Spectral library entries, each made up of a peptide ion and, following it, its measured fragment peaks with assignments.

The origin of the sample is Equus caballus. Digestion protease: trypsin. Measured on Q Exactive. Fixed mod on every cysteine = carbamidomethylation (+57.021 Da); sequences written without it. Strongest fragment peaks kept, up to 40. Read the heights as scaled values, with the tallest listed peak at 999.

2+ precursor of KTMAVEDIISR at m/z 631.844
130.087 31
136.076 63
147.113 41
151.087 14
157.097 15
165.070 95
173.128 16
175.119 48 y(1)
185.129 15
186.112 12
195.076 17
201.123 13
203.139 68
212.140 13 b(2)-18
215.086 14
220.420 12
228.093 16
230.151 22 b(2)
233.129 16
235.145 14
237.123 22
243.117 999
260.197 20
265.118 18
271.129 24
292.093 14
302.117 58
304.132 11
361.244 14
366.203 33
367.206 50
373.154 67
488.319 52 y(4)
603.347 26 y(5)
621.360 30
732.390 26 y(6)
831.457 31 y(7)
902.494 50 y(8)
1033.534 49 y(9)
1134.585 44 y(10)
ID confidence: 0.99

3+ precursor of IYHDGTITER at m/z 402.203
130.087 43
136.076 235 Imm-Y
142.123 95
147.113 51
156.077 48
158.093 178 y(1)-17
166.061 114
175.119 999 y(1)
181.109 43
187.144 52
199.181 73
228.113 87
231.098 119 int(TE)
249.160 54 a(2)
253.093 250 int(HD)
269.124 56
273.135 127 int(YH-28)
284.103 126
287.135 76 y(2)-17
301.130 399 int(YH)
304.161 216 y(2)
307.919 53
310.115 56 int(HDG)
326.146 55
361.183 88
388.181 68 y(3)-17
393.151 139
405.198 107
405.209 950 y(3)
411.162 49 int(HDGT)
414.214 108 b(3)
416.156 90 int(YHD)
518.294 193 y(4)
556.215 76
574.227 44
669.299 92 b(6)-18
676.362 136 y(6)
687.310 83 b(6)
773.380 58 y(7)-18
791.389 200 y(7)
ID confidence: 0.99

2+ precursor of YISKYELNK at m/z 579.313
130.086 89 y(1)-17
130.106 17
136.076 999 Imm-Y
147.113 98 y(1)
167.056 19
198.124 34 int(SK-18)
204.138 20
209.092 28
216.134 131 int(SK)
226.118 60
239.094 17
244.129 51 y(2)-17
249.160 507 a(2)
261.156 81 y(2)
265.118 24 int(YE-28)
277.155 46 b(2)
285.009 21
293.113 85 int(YE)
355.070 25
357.067 31
361.187 37 int(SKY-18)
374.240 62 y(3)
379.198 25 int(SKY)
406.198 38 int(YEL)
449.202 15
485.271 15 y(4)-18
490.229 16
503.282 41 y(4)
508.240 38 int(SKYE)
534.291 15 int(KYEL)
562.288 20
593.330 25
603.313 18
621.325 50
637.332 14 b(5)-18
666.346 90 y(5)
794.441 23 y(6)
863.457 14 y(7)-18
864.447 23 y(7)-17
881.472 117 y(7)
ID confidence: 0.99